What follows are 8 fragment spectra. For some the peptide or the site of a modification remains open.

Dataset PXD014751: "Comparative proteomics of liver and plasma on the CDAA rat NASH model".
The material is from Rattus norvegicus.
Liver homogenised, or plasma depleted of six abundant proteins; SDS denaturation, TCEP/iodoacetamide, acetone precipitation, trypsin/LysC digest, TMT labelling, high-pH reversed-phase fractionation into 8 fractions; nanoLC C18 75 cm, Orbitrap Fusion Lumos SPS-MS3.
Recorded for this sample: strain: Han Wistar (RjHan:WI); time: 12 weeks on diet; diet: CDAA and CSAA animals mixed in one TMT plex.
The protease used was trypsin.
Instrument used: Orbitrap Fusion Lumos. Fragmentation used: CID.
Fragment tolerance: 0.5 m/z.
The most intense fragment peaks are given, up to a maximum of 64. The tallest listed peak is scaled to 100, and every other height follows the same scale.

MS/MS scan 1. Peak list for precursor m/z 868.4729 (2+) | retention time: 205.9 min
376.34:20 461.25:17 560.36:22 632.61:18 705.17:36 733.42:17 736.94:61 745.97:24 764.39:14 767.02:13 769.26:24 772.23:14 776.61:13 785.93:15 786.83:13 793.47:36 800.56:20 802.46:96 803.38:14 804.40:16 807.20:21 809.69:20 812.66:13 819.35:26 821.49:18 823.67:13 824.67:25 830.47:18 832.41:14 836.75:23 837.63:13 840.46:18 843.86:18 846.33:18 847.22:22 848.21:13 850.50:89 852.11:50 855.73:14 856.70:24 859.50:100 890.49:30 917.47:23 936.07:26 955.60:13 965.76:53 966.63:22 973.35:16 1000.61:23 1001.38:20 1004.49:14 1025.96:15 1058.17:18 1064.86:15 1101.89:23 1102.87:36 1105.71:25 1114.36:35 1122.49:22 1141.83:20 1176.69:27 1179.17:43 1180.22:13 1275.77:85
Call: (tmt)-IYELAAGGTAVGTGLN 70% or something else 30%
Peak identities:
376.34 20 ?
461.25 17 y(5)
560.36 22 y(6)
632.61 18 ?
705.17 36 ?
733.42 17 ?
736.94 61 ?
745.97 24 ?
764.39 14 ?
767.02 13 ?
769.26 24 ?
772.23 14 ?
776.61 13 ?
785.93 15 ?
786.83 13 ?
793.47 36 ?
800.56 20 ?
802.46 96 ?
803.38 14 ?
804.40 16 ?
807.20 21 ?
809.69 20 ?
812.66 13 ?
819.35 26 b(5)
821.49 18 ?
823.67 13 ?
824.67 25 ?
830.47 18 ?
832.41 14 ?
836.75 23 ?
837.63 13 ?
840.46 18 ?
843.86 18 ?
846.33 18 y(10)
847.22 22 ?
848.21 13 ?
850.50 89 ?
852.11 50 ?
855.73 14 ?
856.70 24 ?
859.50 100 precursor-H2O^2
890.49 30 b(6)
917.47 23 y(11)
936.07 26 ?
955.60 13 ?
965.76 53 ?
966.63 22 ?
973.35 16 ?
1000.61 23 ?
1001.38 20 ?
1004.49 14 b(8)
1025.96 15 ?
1058.17 18 ?
1064.86 15 ?
1101.89 23 ?
1102.87 36 ?
1105.71 25 b(9)
1114.36 35 ?
1122.49 22 ?
1141.83 20 ?
1176.69 27 b(10)
1179.17 43 ?
1180.22 13 ?
1275.77 85 b(11)

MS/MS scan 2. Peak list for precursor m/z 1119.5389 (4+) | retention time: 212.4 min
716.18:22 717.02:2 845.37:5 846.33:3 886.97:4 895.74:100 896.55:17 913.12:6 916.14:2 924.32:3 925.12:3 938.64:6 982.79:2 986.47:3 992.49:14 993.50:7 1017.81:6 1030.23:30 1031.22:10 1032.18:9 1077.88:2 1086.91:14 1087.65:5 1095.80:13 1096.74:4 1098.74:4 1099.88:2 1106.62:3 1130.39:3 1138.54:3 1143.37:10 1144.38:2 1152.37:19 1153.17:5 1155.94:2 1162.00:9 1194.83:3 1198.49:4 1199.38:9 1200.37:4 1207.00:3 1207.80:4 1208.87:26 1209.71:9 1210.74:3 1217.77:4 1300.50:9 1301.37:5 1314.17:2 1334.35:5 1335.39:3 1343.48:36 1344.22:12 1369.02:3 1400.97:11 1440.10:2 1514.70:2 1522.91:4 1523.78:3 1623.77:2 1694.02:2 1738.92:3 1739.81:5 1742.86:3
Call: (tmt)-SNTGGQAFPQC(cam)VFDHWQILPGDPFDNSSRPSQVVAETR as its M+1 isotope 65% or (tmt)-SNTGGQAFPQC(cam)VFDHWQILPGDPFDN(deam)SSRPSQVVAETR 15% or something else 20%
The 1 Da shift has two readings: isotope or deamidation.
Peak identities for the leading candidate:
716.18 22 y(13)^2
717.02 2 ?
845.37 5 b(7)
846.33 3 b(7) M+1
886.97 4 ?
895.74 100 y(16)^2
896.55 17 ?
913.12 6 ?
916.14 2 ?
924.32 3 ?
925.12 3 ?
938.64 6 b(15)^2
982.79 2 ?
986.47 3 y(9)
992.49 14 b(8)
993.50 7 b(8) M+1
1017.81 6 ?
1030.23 30 y(19)^2
1031.22 10 ?
1032.18 9 ?
1077.88 2 ?
1086.91 14 y(20)^2 or y(28)^3
1087.65 5 ?
1095.80 13 b(17)^2
1096.74 4 ?
1098.74 4 ?
1099.88 2 ?
1106.62 3 ?
1130.39 3 ?
1138.54 3 ?
1143.37 10 y(21)^2
1144.38 2 ?
1152.37 19 b(18)^2
1153.17 5 ?
1155.94 2 ?
1162.00 9 y(30)^3
1194.83 3 ?
1198.49 4 ?
1199.38 9 ?
1200.37 4 ?
1207.00 3 ?
1207.80 4 ?
1208.87 26 b(19)^2
1209.71 9 ?
1210.74 3 ?
1217.77 4 b(10)
1300.50 9 y(23)^2
1301.37 5 ?
1314.17 2 ?
1334.35 5 ?
1335.39 3 ?
1343.48 36 b(22)^2
1344.22 12 ?
1369.02 3 ?
1400.97 11 ?
1440.10 2 ?
1514.70 2 ?
1522.91 4 b(25)^2
1523.78 3 ?
1623.77 2 b(13)
1694.02 2 ?
1738.92 3 b(14)
1739.81 5 ?
1742.86 3 ?

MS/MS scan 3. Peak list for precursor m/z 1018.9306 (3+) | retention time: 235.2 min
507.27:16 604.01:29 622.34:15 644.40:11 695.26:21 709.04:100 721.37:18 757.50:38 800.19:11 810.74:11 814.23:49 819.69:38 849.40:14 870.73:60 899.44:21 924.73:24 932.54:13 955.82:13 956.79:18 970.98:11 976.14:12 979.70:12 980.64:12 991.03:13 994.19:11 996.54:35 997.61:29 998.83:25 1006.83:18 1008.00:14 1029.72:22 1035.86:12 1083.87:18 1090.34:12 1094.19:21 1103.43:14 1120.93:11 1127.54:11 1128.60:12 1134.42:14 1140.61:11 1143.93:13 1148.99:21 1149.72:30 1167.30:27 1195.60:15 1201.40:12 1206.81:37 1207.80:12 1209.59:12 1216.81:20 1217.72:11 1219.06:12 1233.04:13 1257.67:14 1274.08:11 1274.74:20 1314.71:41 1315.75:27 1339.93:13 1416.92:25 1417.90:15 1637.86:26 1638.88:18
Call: (tmt)-GK(tmt)LPPGPTPLPIIGNFFQVDMK(tmt) as its M+1 isotope 99%
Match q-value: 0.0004 | Protein: Cytochrome P450 2C13, male-specific (Cyp2c13, P20814) | Position in protein: 27-48
Peak identities:
507.27 16 y(2)
604.01 29 b(8)^2
622.34 15 y(3)
644.40 11 b(2)
695.26 21 ?
709.04 100 b(10)^2
721.37 18 y(4)
757.50 38 b(3) or b(11)^2
800.19 11 ?
810.74 11 ?
814.23 49 b(12)^2
819.69 38 y(12)^2
849.40 14 y(5)
870.73 60 b(13)^2
899.44 21 ?
924.73 24 y(14)^2
932.54 13 ?
955.82 13 ?
956.79 18 ?
970.98 11 ?
976.14 12 ?
979.70 12 ?
980.64 12 ?
991.03 13 ?
994.19 11 ?
996.54 35 y(6)
997.61 29 ?
998.83 25 ?
1006.83 18 ?
1008.00 14 ?
1029.72 22 b(16)^2
1035.86 12 ?
1083.87 18 ?
1090.34 12 ?
1094.19 21 b(17)-H2O^2
1103.43 14 b(17)^2
1120.93 11 ?
1127.54 11 ?
1128.60 12 ?
1134.42 14 ?
1140.61 11 ?
1143.93 13 ?
1148.99 21 ?
1149.72 30 ?
1167.30 27 b(18)^2
1195.60 15 ?
1201.40 12 ?
1206.81 37 b(8)
1207.80 12 b(8) M+1
1209.59 12 ?
1216.81 20 b(19)^2
1217.72 11 ?
1219.06 12 ?
1233.04 13 ?
1257.67 14 y(8)
1274.08 11 ?
1274.74 20 b(20)^2
1314.71 41 y(9)
1315.75 27 y(9) M+1
1339.93 13 b(21)^2
1416.92 25 b(10)
1417.90 15 b(10) M+1
1637.86 26 y(12)
1638.88 18 y(12) M+1

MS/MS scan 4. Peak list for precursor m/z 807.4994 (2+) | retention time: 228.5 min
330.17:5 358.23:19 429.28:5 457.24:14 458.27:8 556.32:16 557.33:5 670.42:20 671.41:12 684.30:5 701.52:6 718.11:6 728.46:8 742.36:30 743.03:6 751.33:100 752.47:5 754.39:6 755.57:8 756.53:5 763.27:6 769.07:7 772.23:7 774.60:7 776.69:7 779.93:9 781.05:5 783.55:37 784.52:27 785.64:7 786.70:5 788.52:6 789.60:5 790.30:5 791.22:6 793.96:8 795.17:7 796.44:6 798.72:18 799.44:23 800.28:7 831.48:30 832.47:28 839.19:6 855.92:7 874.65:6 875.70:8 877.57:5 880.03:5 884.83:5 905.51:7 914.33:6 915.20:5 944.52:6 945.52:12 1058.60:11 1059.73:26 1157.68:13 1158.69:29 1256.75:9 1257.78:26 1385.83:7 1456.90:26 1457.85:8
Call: (tmt)-QVVNIPSFIVRL 99%
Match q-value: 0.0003
Peak identities:
330.17 5 a(1)
358.23 19 b(1)
429.28 5 a(2)
457.24 14 b(2)
458.27 8 ?
556.32 16 b(3)
557.33 5 b(3) M+1
670.42 20 b(4)
671.41 12 ?
684.30 5 ?
701.52 6 ?
718.11 6 ?
728.46 8 ?
742.36 30 b(11)^2
743.03 6 ?
751.33 100 ?
752.47 5 ?
754.39 6 ?
755.57 8 a(5)
756.53 5 ?
763.27 6 ?
769.07 7 ?
772.23 7 ?
774.60 7 ?
776.69 7 ?
779.93 9 ?
781.05 5 ?
783.55 37 b(5)
784.52 27 ?
785.64 7 ?
786.70 5 ?
788.52 6 ?
789.60 5 ?
790.30 5 ?
791.22 6 ?
793.96 8 ?
795.17 7 ?
796.44 6 ?
798.72 18 precursor-H2O^2
799.44 23 precursor-NH3^2
800.28 7 ?
831.48 30 y(7)
832.47 28 ?
839.19 6 ?
855.92 7 ?
874.65 6 ?
875.70 8 ?
877.57 5 ?
880.03 5 ?
884.83 5 ?
905.51 7 ?
914.33 6 ?
915.20 5 ?
944.52 6 y(8)
945.52 12 ?
1058.60 11 y(9)
1059.73 26 ?
1157.68 13 y(10)
1158.69 29 ?
1256.75 9 y(11)
1257.78 26 ?
1385.83 7 ?
1456.90 26 ?
1457.85 8 ?

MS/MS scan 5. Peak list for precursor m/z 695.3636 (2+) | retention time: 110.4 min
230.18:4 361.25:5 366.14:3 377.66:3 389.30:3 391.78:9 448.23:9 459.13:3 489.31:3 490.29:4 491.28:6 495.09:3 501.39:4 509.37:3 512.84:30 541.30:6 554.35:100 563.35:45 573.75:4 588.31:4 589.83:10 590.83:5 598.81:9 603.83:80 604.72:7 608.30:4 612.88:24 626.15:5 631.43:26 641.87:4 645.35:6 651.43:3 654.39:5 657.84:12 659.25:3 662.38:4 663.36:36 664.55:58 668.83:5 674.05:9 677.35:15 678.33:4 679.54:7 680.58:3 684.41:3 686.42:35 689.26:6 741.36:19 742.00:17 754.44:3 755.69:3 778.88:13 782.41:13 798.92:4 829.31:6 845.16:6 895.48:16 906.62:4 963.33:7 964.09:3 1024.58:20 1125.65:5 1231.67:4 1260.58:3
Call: (tmt)-SALSGHLETVM(ox) 99%
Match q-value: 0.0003 | Protein: Annexin A2 (Anxa2, Q07936) | Position in protein: 89-99
Peak identities:
230.18 4 ?
361.25 5 ?
366.14 3 y(3)
377.66 3 ?
389.30 3 ?
391.78 9 b(6)^2
448.23 9 b(7)^2
459.13 3 ?
489.31 3 ?
490.29 4 ?
491.28 6 ?
495.09 3 y(4)
501.39 4 b(3)
509.37 3 ?
512.84 30 b(8)^2
541.30 6 ?
554.35 100 b(9)-H2O^2
563.35 45 b(9)^2
573.75 4 ?
588.31 4 b(4)
589.83 10 ?
590.83 5 ?
598.81 9 ?
603.83 80 b(10)-H2O^2
604.72 7 ?
608.30 4 y(5)
612.88 24 b(10)^2
626.15 5 ?
631.43 26 ?
641.87 4 ?
645.35 6 b(5)
651.43 3 ?
654.39 5 ?
657.84 12 ?
659.25 3 ?
662.38 4 ?
663.36 36 ?
664.55 58 ?
668.83 5 ?
674.05 9 ?
677.35 15 ?
678.33 4 ?
679.54 7 ?
680.58 3 ?
684.41 3 ?
686.42 35 precursor-H2O^2
689.26 6 ?
741.36 19 ?
742.00 17 ?
754.44 3 a(6)
755.69 3 ?
778.88 13 ?
782.41 13 b(6)
798.92 4 ?
829.31 6 ?
845.16 6 ?
895.48 16 b(7)
906.62 4 ?
963.33 7 ?
964.09 3 ?
1024.58 20 b(8)
1125.65 5 b(9)
1231.67 4 ?
1260.58 3 ?

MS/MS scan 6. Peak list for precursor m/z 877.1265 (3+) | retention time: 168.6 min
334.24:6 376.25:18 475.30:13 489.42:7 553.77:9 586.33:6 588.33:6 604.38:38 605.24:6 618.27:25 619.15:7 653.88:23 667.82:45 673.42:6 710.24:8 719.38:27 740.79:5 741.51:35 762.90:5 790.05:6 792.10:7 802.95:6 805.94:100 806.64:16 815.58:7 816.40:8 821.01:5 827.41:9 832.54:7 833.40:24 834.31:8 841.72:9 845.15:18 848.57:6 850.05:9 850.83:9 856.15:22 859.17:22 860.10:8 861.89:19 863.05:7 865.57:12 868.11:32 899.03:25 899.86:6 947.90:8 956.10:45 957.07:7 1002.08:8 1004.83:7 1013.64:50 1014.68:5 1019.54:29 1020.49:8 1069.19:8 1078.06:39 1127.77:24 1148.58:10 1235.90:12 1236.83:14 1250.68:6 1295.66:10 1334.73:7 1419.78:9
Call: (tmt)-FK(tmt)NEEEVFEWNN(deam)EVK(tmt) 99%
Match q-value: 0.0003 | Protein: Alpha-aminoadipic semialdehyde dehydrogenase (Aldh7a1, Q64057) | Position in protein: 438-452
Peak identities:
334.24 6 ?
376.25 18 y(1)
475.30 13 y(2)
489.42 7 b(4)^2
553.77 9 b(5)^2
586.33 6 y(3)-H2O
588.33 6 ?
604.38 38 y(3)
605.24 6 y(3) M+1
618.27 25 b(6)^2
619.15 7 ?
653.88 23 ?
667.82 45 b(7)^2
673.42 6 ?
710.24 8 ?
719.38 27 y(4)
740.79 5 ?
741.51 35 b(8)^2
762.90 5 ?
790.05 6 ?
792.10 7 ?
802.95 6 ?
805.94 100 b(9)^2
806.64 16 ?
815.58 7 ?
816.40 8 y(5)-NH3
821.01 5 ?
827.41 9 ?
832.54 7 ?
833.40 24 y(5)
834.31 8 y(5) M+1
841.72 9 ?
845.15 18 ?
848.57 6 b(3)
850.05 9 ?
850.83 9 ?
856.15 22 ?
859.17 22 ?
860.10 8 ?
861.89 19 ?
863.05 7 ?
865.57 12 ?
868.11 32 ?
899.03 25 b(10)^2
899.86 6 ?
947.90 8 ?
956.10 45 b(11)^2
957.07 7 ?
1002.08 8 ?
1004.83 7 ?
1013.64 50 b(12)^2
1014.68 5 ?
1019.54 29 y(6)
1020.49 8 y(6) M+1
1069.19 8 b(13)-H2O^2
1078.06 39 b(13)^2
1127.77 24 b(14)^2
1148.58 10 y(7)
1235.90 12 ?
1236.83 14 ?
1250.68 6 ?
1295.66 10 y(8)
1334.73 7 b(7)
1419.78 9 ?

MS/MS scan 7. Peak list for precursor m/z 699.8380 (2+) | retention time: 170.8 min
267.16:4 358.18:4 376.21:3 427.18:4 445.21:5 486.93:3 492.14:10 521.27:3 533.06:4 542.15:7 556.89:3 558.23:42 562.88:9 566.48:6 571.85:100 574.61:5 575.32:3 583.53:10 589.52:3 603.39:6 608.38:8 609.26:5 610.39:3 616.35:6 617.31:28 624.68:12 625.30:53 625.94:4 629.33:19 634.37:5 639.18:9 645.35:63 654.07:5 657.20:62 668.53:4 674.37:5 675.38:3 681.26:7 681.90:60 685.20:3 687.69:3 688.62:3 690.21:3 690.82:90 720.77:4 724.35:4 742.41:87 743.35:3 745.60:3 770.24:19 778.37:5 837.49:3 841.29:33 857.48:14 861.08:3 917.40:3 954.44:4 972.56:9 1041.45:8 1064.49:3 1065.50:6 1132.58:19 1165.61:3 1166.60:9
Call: (tmt)-QSIAIDDC(cam)TF 99%
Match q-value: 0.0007 | Protein: AP-2 complex subunit mu (Ap2m1, P84092) | Position in protein: 239-248
Peak identities:
267.16 4 y(2)
358.18 4 b(1)
376.21 3 ?
427.18 4 ?
445.21 5 b(2)
486.93 3 ?
492.14 10 ?
521.27 3 ?
533.06 4 ?
542.15 7 y(4)
556.89 3 ?
558.23 42 b(3)
562.88 9 ?
566.48 6 ?
571.85 100 ?
574.61 5 ?
575.32 3 ?
583.53 10 ?
589.52 3 ?
603.39 6 ?
608.38 8 ?
609.26 5 ?
610.39 3 ?
616.35 6 ?
617.31 28 ?
624.68 12 ?
625.30 53 ?
625.94 4 ?
629.33 19 b(4)
634.37 5 ?
639.18 9 y(5)-H2O
645.35 63 ?
654.07 5 ?
657.20 62 y(5)
668.53 4 ?
674.37 5 ?
675.38 3 ?
681.26 7 ?
681.90 60 ?
685.20 3 ?
687.69 3 ?
688.62 3 ?
690.21 3 ?
690.82 90 precursor-H2O^2
720.77 4 ?
724.35 4 b(5)-H2O
742.41 87 b(5)
743.35 3 b(5) M+1
745.60 3 ?
770.24 19 y(6)
778.37 5 ?
837.49 3 ?
841.29 33 y(7)
857.48 14 b(6)
861.08 3 ?
917.40 3 ?
954.44 4 ?
972.56 9 b(7)
1041.45 8 y(9)
1064.49 3 ?
1065.50 6 ?
1132.58 19 b(8)
1165.61 3 ?
1166.60 9 ?

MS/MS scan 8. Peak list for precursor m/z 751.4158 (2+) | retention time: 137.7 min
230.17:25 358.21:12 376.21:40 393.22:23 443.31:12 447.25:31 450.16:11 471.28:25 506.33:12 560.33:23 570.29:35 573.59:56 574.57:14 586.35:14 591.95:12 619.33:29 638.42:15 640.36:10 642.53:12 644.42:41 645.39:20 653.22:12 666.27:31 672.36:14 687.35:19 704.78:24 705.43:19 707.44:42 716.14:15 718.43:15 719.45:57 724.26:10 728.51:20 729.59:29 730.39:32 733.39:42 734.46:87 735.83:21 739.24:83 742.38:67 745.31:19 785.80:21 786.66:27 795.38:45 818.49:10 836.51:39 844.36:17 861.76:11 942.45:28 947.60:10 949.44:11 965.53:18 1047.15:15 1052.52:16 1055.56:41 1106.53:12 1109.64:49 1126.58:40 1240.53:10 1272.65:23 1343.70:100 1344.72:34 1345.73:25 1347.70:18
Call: (tmt)-YGSEEFLAK(tmt) 99%
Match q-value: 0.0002 | Protein: T-complex protein 1 subunit theta (Cct8, D4ACB8) | Position in protein: 173-181
Peak identities:
230.17 25 ?
358.21 12 y(1)-H2O
376.21 40 y(1)
393.22 23 b(1)
443.31 12 ?
447.25 31 y(2)
450.16 11 b(2)
471.28 25 ?
506.33 12 ?
560.33 23 y(3)
570.29 35 ?
573.59 56 ?
574.57 14 ?
586.35 14 ?
591.95 12 ?
619.33 29 ?
638.42 15 ?
640.36 10 ?
642.53 12 ?
644.42 41 ?
645.39 20 ?
653.22 12 ?
666.27 31 b(4)
672.36 14 ?
687.35 19 ?
704.78 24 ?
705.43 19 ?
707.44 42 y(4)
716.14 15 ?
718.43 15 ?
719.45 57 ?
724.26 10 ?
728.51 20 ?
729.59 29 ?
730.39 32 ?
733.39 42 ?
734.46 87 ?
735.83 21 ?
739.24 83 ?
742.38 67 precursor-H2O^2
745.31 19 ?
785.80 21 ?
786.66 27 ?
795.38 45 b(5)
818.49 10 y(5)-H2O
836.51 39 y(5)
844.36 17 ?
861.76 11 ?
942.45 28 b(6)
947.60 10 ?
949.44 11 ?
965.53 18 y(6)
1047.15 15 ?
1052.52 16 y(7)
1055.56 41 b(7)
1106.53 12 ?
1109.64 49 y(8)
1126.58 40 b(8)
1240.53 10 ?
1272.65 23 ?
1343.70 100 ?
1344.72 34 ?
1345.73 25 ?
1347.70 18 ?